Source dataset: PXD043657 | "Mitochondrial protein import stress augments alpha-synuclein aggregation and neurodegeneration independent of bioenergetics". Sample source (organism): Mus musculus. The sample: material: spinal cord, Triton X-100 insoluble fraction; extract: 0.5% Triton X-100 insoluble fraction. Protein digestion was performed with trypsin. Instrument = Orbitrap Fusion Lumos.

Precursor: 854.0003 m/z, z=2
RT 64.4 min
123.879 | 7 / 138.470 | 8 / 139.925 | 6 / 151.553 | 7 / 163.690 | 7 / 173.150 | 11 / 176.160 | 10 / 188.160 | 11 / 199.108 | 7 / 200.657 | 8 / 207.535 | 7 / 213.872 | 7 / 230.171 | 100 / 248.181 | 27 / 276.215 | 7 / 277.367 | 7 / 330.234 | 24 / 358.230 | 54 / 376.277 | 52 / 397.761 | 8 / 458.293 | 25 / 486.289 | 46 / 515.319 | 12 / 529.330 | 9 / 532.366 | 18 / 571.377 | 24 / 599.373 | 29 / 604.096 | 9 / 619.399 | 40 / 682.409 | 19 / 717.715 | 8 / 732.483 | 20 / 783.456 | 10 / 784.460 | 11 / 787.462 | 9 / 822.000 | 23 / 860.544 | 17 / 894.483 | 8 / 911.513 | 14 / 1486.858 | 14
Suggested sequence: (tmt)-QQLM(ox)TQISGVK(tmt)
Estimated probability: 99%
PTMs: a TMT 6/10/11-plex tag on the N-terminus, oxidation on M4 and a TMT 6/10/11-plex tag on K11
Elemental formula: C68[13C]8H133N17[15N]2O22S
Calculated mass: 1705.9802 Da
Cleavages seen: 8 of 10
Measured neutral mass: 1705.986 Da
Residues whose order the peaks leave open: M4-T5, G9-V10
Peak labels:
376.28,y1
532.37,y3
619.40,y4
732.48,y5
860.54,y6
358.23,b1
486.29,b2
599.37,b3
682.41,b4-CH4SO
783.46,b5-CH4SO
911.51,b6-CH4SO
330.23,a1
458.29,a2
571.38,a3
822.00,precursor-CH4SO^2+
230.17,whole tag